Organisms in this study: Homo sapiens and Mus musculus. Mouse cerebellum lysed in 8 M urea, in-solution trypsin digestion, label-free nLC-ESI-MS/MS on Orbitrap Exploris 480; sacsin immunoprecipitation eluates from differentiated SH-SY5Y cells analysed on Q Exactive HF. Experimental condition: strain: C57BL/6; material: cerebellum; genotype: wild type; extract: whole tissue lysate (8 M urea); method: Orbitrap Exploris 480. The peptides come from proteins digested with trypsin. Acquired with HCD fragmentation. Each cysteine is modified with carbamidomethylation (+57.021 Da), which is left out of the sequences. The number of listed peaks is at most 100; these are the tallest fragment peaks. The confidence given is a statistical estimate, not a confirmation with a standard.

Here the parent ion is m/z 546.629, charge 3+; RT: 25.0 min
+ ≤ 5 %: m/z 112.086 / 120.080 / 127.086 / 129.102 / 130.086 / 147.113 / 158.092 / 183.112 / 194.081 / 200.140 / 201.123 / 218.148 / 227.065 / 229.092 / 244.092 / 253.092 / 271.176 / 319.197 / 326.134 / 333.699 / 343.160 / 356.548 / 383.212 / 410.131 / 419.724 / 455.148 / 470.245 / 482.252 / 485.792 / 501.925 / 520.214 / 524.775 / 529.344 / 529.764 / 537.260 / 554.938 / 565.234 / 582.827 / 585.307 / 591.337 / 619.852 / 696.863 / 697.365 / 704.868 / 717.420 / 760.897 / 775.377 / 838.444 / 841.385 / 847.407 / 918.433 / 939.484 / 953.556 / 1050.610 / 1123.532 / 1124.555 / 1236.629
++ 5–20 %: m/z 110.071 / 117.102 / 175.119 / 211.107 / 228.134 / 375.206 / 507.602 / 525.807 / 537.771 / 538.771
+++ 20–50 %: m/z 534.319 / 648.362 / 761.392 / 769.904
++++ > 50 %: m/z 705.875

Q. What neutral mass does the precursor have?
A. Multiplying (m/z − 1.00728) by 3 gives a neutral mass of 1636.865 Da.

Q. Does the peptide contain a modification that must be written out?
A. Modifications to report: none.

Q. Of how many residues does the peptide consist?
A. 16 residues in total.

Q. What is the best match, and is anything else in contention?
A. VQDGGNPPRASSALLR, probability 0.99

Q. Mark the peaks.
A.
705.88  y14^2
648.36  y13^2
761.39  y15-17^2
534.32  y10^2
769.90  y15^2
175.12  y1
228.13  b2
211.11  b2-17
525.81  y10-17^2
485.79  y9^2
619.85  y12^2
244.09  internal QD
1050.61  y10-17
697.37  y14-17^2
953.56  y9-17
200.14  a2
696.86  y14-18^2
343.16  b3
760.90  y15-18^2
229.09  internal GGN
591.34  y11^2
271.18  y2-17
717.42  y7
582.83  y11-17^2
326.13  b3-17
112.09  imm R-17
158.09  y1-17

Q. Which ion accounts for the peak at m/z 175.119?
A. m/z: 175.119 | Ion: y1 | Description: the last residue (R), charge 1+